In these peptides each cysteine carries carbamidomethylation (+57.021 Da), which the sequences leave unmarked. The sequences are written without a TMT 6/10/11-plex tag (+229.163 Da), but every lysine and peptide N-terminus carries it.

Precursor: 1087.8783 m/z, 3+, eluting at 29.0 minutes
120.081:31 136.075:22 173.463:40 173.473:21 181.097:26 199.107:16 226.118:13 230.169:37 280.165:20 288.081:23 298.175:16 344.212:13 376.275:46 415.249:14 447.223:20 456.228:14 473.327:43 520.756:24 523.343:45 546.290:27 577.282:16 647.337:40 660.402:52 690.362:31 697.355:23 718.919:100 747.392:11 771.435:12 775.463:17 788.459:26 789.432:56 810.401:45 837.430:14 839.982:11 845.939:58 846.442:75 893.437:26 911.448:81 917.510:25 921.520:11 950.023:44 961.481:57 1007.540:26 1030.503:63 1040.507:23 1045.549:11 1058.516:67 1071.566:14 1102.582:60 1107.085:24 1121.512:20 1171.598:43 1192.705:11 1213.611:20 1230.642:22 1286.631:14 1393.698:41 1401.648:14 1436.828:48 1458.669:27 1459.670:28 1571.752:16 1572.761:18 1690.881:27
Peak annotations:
y1 +K: 376.275
y2 +F: 523.343
y3 +H: 660.402
y4 +Q: 788.459
y5 +E: 917.510
y7 +GQ: 1102.582
y8 +Q: 1230.642
y9 +Y: 1393.698
y9^2: 697.355
y12 +PTV: 1690.881
y12^2: 845.939
b1 +N: 344.212
b2 +A: 415.249
b3 +M: 546.290
b4 +T: 647.337
b5 +Y: 810.401
b6 +T: 911.448
b7 +F: 1058.516
b8 +L: 1171.598
b9 +N[+0.9840]: 1286.631
b10 +D: 1401.648
b11 +G: 1458.669
b12 +I: 1571.752
y4-NH3: 771.435
y8-NH3: 1213.611
y12-NH3^2: 837.430
b6-H2O: 893.437
b7-H2O: 1040.507
internal PT-H2O: 181.097
internal PT: 199.107
internal PTV-H2O: 280.165
internal N[+0.9840]DG: 288.081
internal PTV: 298.175
F immonium: 120.081
Y immonium: 136.075
tag ion: 230.169
y12^2 isotope: 846.442
b11 isotope: 1459.670
b12 isotope: 1572.761
Assignment: NAMTYTFLN[+0.9840]DGIPTVYQGQEQHFK
Estimated probability: 98%
Formula: C142[13C]8H223N33[15N]2O44S
Monoisotopic mass: 3260.6218 Da
Precursor mass error: -2.7 ppm
Share of listed intensity explained: 62%
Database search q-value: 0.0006
Protein: alpha-amylase (CTHT_0020660, G0S3D9)
Organism: Chaetomium thermophilum
Observed mass: 3260.613 Da
Order not shown by the fragments: P13-V15, G18-Q19

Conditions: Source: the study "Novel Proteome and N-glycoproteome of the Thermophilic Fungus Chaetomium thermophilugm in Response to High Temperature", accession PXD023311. The sample originates from Thermochaetoides thermophila. The sample: strain: CGMCC 3.17990; material: mycelium; medium: CCM medium; time: 3 days growth; temperature: 30, 50 and 55 °C mixed in one TMT set; fraction: 3. Protease used: trypsin. These are HCD spectra acquired on Q Exactive Plus.